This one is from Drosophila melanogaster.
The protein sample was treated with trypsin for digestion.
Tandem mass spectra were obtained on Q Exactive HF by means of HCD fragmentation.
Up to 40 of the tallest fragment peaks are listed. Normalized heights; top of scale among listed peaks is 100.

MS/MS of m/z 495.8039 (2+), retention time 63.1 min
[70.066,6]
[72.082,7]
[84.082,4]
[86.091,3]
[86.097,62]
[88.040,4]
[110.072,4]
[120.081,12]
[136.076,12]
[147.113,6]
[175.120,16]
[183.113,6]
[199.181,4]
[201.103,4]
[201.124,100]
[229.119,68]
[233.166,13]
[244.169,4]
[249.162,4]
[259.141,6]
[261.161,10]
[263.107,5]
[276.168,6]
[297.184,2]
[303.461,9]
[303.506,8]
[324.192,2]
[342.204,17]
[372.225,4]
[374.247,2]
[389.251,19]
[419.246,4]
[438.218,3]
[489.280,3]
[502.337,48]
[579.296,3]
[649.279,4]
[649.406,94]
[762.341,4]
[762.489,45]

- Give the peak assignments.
  86.10 [imm L/I], 88.04 [a1], 120.08 [imm F], 175.12 [y1], 201.12 [a2], 229.12 [b2], 233.17 [int. LF-CO], 259.14 [y2-NH3], 261.16 [int. LF], 276.17 [y2], 324.19 [b3-H2O], 342.20 [b3], 372.23 [y3-NH3], 374.25 [int. LLF], 389.25 [y3], 502.34 [y4], 649.41 [y5], 762.49 [y6]

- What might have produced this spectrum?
  DLLFILTR
Assignment confidence: 0.99